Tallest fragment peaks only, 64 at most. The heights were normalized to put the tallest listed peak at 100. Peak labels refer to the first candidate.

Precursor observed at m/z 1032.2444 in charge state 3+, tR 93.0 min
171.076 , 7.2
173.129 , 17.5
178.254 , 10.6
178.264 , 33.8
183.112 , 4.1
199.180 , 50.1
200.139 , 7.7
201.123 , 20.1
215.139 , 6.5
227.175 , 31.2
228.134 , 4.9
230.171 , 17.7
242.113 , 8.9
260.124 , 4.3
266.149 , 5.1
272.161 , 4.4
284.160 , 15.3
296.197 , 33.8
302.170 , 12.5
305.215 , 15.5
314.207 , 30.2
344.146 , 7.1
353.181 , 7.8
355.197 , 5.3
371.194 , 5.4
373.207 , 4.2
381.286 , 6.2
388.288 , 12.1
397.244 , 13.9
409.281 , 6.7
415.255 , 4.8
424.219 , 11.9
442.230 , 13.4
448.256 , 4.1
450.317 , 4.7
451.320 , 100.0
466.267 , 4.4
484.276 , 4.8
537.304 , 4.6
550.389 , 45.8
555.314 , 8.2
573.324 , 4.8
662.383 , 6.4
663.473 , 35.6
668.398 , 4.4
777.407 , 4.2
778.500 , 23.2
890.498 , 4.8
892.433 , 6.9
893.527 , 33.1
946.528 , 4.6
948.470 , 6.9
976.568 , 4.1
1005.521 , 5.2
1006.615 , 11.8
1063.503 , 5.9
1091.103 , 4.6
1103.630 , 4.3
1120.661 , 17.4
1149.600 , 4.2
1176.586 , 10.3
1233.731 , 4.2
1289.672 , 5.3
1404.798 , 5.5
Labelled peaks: int(IS-CO) 173.129, int(IS-H2O) 183.112, a2 199.180, int(NI-CO) 200.139, int(IS) 201.123, int(LT) 215.139, b2 227.175, int(NI) 228.134, int(TSA-H2O) 242.113, int(TSA) 260.124, int(SAL) 272.161, int(SLT-H2O) 284.160, b3-H2O 296.197, int(SLT) 302.170, tag ion 305.215, b3 314.207, int(LDD) 344.146, int(LTSA) 373.207, b4-H2O 409.281, int(ISLT) 415.255, y1 451.320, y2 550.389, int(DNK(+304.21)) 662.383, y3 663.473, b7-H2O 668.398, int(DDNK(+304.21)) 777.407, y4 778.500, y5 893.527, y12(2+) 976.568, y6 1006.615, y14(2+) 1091.103, y7-NH3 1103.630, y7 1120.661, y8 1233.731, y10 1404.798
Rank 1: LISLTSALDDNK(+304.21)DGNINIDDLVK(+304.21)
Certainty: very high
Modified residues: a TMTpro tag on K12 and a TMTpro tag on K23
Backbone bonds with an ion: 13 of 22
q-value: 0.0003
Source protein: Mitochondrial proton/calcium exchanger protein (Letm1, Q9Z2I0)
Organism: Mus musculus
Residues the ladder does not order: L4-D9, D10-N11, K12-D13, G14-N15

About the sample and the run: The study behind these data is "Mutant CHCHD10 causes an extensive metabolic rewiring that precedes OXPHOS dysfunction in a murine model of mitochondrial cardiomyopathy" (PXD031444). organism=Mus musculus. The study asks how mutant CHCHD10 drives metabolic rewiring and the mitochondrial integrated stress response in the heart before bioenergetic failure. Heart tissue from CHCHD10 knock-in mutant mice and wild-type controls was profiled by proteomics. Recorded for this sample: material: heart. The protease here was trypsin. Fragmentation was carried out by HCD, with Orbitrap Fusion Lumos as the instrument.